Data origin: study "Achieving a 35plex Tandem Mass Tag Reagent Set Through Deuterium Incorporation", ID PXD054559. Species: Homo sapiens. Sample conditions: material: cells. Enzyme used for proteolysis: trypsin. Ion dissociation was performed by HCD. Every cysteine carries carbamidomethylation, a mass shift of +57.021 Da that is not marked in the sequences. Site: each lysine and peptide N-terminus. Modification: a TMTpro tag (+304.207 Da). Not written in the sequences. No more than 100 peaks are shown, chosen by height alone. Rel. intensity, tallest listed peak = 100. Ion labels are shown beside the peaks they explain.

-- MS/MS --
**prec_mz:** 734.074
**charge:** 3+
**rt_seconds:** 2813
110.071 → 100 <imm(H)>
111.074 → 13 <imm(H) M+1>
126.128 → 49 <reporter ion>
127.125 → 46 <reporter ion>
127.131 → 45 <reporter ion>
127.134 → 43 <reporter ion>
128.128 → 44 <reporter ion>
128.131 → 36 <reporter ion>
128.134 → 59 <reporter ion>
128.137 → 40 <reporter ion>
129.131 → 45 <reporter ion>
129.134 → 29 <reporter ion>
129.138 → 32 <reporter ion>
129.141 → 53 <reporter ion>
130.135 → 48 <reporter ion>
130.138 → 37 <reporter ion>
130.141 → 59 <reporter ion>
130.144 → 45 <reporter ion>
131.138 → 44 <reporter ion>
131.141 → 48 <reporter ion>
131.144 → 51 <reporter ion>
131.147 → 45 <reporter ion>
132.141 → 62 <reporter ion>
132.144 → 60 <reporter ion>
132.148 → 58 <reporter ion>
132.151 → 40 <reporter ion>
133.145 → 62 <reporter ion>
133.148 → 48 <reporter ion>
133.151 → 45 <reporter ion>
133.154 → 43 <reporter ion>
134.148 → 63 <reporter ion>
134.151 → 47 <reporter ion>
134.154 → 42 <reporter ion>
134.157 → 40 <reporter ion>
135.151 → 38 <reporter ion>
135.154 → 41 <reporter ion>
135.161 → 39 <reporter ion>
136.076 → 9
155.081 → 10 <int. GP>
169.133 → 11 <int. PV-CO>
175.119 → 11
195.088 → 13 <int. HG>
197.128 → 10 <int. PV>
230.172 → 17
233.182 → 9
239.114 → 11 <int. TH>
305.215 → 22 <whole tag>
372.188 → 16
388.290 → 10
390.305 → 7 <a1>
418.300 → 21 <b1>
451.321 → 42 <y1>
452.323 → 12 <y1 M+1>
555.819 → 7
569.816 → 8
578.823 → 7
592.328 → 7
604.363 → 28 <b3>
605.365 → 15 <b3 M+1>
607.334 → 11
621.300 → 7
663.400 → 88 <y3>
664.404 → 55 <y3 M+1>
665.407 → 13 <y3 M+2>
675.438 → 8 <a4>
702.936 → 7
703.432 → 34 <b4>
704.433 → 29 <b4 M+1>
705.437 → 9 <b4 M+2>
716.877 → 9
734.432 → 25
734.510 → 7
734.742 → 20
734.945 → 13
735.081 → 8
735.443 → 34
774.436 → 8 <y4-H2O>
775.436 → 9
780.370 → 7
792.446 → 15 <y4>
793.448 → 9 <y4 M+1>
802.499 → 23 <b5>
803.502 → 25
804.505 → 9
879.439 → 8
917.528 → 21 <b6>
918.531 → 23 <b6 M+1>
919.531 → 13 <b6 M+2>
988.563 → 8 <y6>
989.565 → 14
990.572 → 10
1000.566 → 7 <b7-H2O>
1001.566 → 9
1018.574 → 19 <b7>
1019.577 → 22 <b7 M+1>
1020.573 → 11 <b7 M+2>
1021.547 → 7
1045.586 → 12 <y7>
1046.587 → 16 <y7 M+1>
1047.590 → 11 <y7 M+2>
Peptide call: LGEVVN(deam)THGPVEPDK
Estimated probability: 99%
Molecular formula: C85[13C]14H160N20[15N]4O31
Calculated monoisotopic mass: 2199.2032 Da
Share of listed intensity explained: 88%
From protein: Glycylpeptide N-tetradecanoyltransferase 1 (NMT1, P30419)
Location: 128-142
Precursor neutral mass: 2199.200 Da
Order not shown by the fragments: G2-E3, P10-V11, P13-D14